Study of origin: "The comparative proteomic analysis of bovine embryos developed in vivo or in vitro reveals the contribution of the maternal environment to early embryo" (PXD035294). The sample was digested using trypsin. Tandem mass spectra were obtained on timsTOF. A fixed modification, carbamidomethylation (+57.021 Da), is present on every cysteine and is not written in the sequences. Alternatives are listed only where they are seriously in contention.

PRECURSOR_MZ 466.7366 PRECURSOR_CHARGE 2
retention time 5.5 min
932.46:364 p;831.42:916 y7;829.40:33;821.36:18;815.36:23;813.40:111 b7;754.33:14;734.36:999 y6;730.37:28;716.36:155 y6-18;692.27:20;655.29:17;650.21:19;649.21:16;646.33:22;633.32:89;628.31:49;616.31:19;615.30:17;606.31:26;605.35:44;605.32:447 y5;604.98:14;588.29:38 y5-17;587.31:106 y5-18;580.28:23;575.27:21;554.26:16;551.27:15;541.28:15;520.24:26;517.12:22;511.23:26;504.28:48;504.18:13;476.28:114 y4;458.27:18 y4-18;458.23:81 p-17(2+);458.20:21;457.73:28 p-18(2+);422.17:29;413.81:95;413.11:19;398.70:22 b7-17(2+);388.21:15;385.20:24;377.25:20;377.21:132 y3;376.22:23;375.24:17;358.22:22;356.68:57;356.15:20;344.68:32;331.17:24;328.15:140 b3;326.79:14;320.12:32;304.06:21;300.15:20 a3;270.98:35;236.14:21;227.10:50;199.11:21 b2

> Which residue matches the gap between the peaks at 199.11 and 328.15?
Difference 129.04, in line with glutamate (E) (residue mass 129.04).

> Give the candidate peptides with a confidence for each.
TPEEVTRT (confident, 99%)

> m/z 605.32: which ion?
For m/z 605.32, the assignment is y5: the last 5 residues (EVTRT), charge 1+.

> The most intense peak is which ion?
m/z 734.36 = y6; the last 6 residues (EEVTRT), charge 1+.